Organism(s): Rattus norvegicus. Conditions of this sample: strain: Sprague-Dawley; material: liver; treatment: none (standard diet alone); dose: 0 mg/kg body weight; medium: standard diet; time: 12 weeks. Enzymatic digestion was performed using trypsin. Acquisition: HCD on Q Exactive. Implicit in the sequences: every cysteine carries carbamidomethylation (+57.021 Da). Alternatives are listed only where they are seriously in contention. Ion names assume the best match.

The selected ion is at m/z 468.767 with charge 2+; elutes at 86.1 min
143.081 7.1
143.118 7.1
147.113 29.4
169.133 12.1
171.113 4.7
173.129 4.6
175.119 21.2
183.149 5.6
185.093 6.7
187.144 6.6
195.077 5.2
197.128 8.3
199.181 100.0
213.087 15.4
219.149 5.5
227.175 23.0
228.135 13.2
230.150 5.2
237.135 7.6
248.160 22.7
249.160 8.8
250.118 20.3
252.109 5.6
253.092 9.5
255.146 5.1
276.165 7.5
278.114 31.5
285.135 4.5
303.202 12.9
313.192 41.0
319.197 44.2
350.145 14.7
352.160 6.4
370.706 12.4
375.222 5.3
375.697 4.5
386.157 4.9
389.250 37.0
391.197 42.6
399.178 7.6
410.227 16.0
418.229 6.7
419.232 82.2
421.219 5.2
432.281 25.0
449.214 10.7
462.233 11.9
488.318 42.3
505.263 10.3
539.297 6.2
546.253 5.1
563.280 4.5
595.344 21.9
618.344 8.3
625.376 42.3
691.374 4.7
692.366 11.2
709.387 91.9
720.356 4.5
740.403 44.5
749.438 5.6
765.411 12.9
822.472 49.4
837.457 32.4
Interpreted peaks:
175.119,y1
276.165,y2
389.250,y3
488.318,y4
625.376,y5
313.192,y5++
740.403,y6
370.706,y6++
837.457,y7
419.232,y7++
197.128,b2
449.214,b4
410.227,y7-H2O++
169.133,a2
421.219,a4
350.145,int(PDH)
352.160,int(DHV)
Best hit: VPDHVITR
Posterior probability: 99%
Other possibilities: n/a
Formula: C41H69N13O12
Calculated monoisotopic mass: 935.5189 Da
Explained intensity: 37%
Bond coverage: 7 of 7
Taxon: Rattus norvegicus
Neutral mass: 935.519 Da
Termini: one end was not made by the enzyme
Order not fixed by the main ion series: none